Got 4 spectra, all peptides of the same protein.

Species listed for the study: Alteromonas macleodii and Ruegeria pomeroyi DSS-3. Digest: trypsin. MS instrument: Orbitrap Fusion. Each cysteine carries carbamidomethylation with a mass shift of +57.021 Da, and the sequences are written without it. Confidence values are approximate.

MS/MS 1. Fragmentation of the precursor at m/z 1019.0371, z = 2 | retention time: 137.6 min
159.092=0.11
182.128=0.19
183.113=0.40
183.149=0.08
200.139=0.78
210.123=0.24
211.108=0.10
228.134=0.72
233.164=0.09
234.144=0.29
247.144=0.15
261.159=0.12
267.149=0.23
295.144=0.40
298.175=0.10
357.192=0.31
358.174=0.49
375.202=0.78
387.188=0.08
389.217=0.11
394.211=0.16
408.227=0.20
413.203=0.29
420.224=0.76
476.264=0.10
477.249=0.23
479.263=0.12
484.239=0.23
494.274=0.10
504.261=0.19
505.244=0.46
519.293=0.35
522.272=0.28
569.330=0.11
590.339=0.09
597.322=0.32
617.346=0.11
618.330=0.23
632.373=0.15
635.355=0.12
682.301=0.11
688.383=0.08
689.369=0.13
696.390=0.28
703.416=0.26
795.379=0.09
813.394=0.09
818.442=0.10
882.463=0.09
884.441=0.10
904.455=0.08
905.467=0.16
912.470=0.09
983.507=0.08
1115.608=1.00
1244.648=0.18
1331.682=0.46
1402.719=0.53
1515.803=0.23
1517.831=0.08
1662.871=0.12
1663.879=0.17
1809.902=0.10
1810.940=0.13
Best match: QVFFLASEPLSDALVWSK
Assignment confidence: near certain, 99%
Competing matches: -
Explained peaks: 159.092 is imm(W) | 200.139 is a2 | 210.123 is b2-H2O | 211.108 is b2-NH3 | 228.134 is b2 | 233.164 is int(FL-CO) | 234.144 is y2 | 247.144 is int(VF) | 261.159 is int(FL) | 267.149 is int(FF-CO) | 295.144 is int(FF) | 298.175 is int(PLS) | 357.192 is b3-H2O | 358.174 is b3-NH3 | 375.202 is b3 | 387.188 is int(LSDA) | 394.211 is int(VFF) | 408.227 is int(FFL) | 413.203 is int(PLSD) | 420.224 is y3 | 479.263 is int(FFLA) | 484.239 is int(PLSDA) | 494.274 is a4 | 504.261 is b4-H2O | 505.244 is b4-NH3 | 519.293 is y4 | 522.272 is b4 | 597.322 is int(PLSDAL) | 617.346 is b5-H2O | 618.330 is b5-NH3 | 632.373 is y5 | 635.355 is b5 | 688.383 is b6-H2O | 689.369 is b6-NH3 | 703.416 is y6 | 818.442 is y7 | 904.455 is b8-H2O | 905.467 is y8 | 1115.608 is y10 | 1244.648 is y11 | 1331.682 is y12 | 1402.719 is y13 | 1515.803 is y14 | 1662.871 is y15 | 1663.879 is y15 iso1

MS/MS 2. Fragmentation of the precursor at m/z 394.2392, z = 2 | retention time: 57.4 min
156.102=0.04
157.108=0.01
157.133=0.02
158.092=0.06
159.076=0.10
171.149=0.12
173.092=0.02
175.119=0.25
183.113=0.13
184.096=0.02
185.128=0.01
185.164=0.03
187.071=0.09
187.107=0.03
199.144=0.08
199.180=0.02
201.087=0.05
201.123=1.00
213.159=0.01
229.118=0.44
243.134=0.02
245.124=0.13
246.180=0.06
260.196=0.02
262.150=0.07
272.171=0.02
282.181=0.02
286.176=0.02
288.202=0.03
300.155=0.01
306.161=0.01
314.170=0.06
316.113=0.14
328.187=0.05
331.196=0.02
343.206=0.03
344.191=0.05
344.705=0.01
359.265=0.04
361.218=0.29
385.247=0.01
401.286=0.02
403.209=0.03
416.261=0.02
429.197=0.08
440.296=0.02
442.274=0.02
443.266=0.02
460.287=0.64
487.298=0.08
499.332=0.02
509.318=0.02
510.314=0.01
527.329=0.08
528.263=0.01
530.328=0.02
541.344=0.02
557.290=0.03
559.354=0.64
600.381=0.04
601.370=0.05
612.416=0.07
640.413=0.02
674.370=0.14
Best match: DLVVVSR
Assignment confidence: very likely, 90%
Competing matches: -
Explained peaks: 157.108 is y1-H2O | 158.092 is y1-NH3 | 171.149 is int(VV-CO) | 175.119 is y1 | 185.164 is int(LV-CO) | 187.107 is int(VS) | 199.144 is int(VV) | 201.123 is a2 | 213.159 is int(LV) | 229.118 is b2 | 245.124 is y2-NH3 | 262.150 is y2 | 286.176 is int(VVS) | 328.187 is b3 | 343.206 is y3-H2O | 344.191 is y3-NH3 | 361.218 is y3 | 385.247 is int(VVVS) | 442.274 is y4-H2O | 460.287 is y4 | 541.344 is y5-H2O | 559.354 is y5

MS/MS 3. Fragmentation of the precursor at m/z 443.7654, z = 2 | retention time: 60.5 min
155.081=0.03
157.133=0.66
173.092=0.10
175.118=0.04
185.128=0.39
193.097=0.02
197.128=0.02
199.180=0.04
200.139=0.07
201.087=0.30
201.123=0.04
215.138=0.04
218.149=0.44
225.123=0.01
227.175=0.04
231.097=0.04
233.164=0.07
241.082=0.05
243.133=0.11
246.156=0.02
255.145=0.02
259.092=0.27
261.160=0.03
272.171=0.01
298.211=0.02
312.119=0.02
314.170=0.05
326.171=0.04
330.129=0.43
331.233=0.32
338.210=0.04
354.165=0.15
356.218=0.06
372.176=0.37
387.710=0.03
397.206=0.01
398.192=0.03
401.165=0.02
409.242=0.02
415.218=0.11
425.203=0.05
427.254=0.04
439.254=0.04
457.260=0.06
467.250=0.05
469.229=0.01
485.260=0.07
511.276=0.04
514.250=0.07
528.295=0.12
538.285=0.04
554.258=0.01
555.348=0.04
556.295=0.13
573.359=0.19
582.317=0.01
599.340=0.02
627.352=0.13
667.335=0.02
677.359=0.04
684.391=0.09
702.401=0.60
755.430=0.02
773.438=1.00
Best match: IAEELIAK
Assignment confidence: near certain, 99%
Competing matches: -
Explained peaks: 157.133 is a2 | 173.092 is int(AE-CO) | 185.128 is b2 | 199.180 is int(LI-CO) | 200.139 is y2-H2O | 201.087 is int(AE) | 201.123 is y2-NH3 | 215.138 is int(EL-CO) | 218.149 is y2 | 225.123 is int(EL-H2O) | 227.175 is int(LI) | 231.097 is int(EE-CO) | 241.082 is int(EE-H2O) | 243.133 is int(EL) | 259.092 is int(EE) | 298.211 is int(LIA) | 312.119 is int(AEE-H2O) | 314.170 is b3 | 330.129 is int(AEE) | 331.233 is y3 | 354.165 is int(EEL-H2O) | 356.218 is int(ELI) | 372.176 is int(EEL) | 425.203 is b4-H2O | 427.254 is int(ELIA) | 485.260 is int(EELI) | 538.285 is b5-H2O | 555.348 is y5-H2O | 556.295 is b5 | 573.359 is y5 | 684.391 is y6-H2O | 702.401 is y6 | 755.430 is y7-H2O | 773.438 is y7

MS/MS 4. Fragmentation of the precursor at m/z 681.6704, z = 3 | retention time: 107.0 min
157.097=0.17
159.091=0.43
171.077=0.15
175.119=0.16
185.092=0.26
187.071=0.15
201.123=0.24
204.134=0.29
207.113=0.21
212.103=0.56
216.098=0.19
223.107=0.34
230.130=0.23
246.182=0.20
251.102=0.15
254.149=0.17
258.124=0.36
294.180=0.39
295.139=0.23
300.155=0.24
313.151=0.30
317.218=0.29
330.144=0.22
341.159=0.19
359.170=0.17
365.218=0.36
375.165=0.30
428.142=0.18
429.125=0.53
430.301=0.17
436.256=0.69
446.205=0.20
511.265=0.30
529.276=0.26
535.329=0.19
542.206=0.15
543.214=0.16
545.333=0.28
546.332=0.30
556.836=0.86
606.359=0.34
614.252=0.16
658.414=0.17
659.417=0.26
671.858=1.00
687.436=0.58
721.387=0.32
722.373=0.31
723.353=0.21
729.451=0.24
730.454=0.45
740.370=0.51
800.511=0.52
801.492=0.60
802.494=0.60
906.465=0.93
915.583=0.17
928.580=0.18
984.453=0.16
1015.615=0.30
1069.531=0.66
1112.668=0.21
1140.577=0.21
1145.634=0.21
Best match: WATVAPNYAYGQDAVAAFK
Assignment confidence: near certain, 99%
Competing matches: -
Explained peaks: 159.091 is imm(W) | 230.130 is a2 | 258.124 is b2 | 294.180 is y2 | 341.159 is b3-H2O | 359.170 is b3 | 365.218 is y3 | 375.165 is int(PNY) | 436.256 is y4 | 446.205 is int(APNY) | 511.265 is b5-H2O | 529.276 is b5 | 535.329 is y5 | 606.359 is y6 | 721.387 is y7 | 740.370 is b7 | 906.465 is y9 | 1069.531 is y10 | 1140.577 is y11
Likely interfering peptide: YSPSQISAVILGK [z=2] - 204.134 is y2 | 251.102 is b2 | 317.218 is y3 | 430.301 is y4 | 687.436 is y7 | 928.580 is y9 | 1015.615 is y10 | 1112.668 is y11

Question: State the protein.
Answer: Branched-chain amino acid ABC transporter, periplasmic substrate-binding protein (SPO0825, Q5LV77, Ruegeria pomeroyi).

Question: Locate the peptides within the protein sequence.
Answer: DLVVVSR (102-108), IAEELIAK (120-127), QVFFLASEPLSDALVWSK (153-170), WATVAPNYAYGQDAVAAFK (201-219).

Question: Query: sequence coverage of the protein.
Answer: The protein has 436 residues and they cover 52 of them (12%).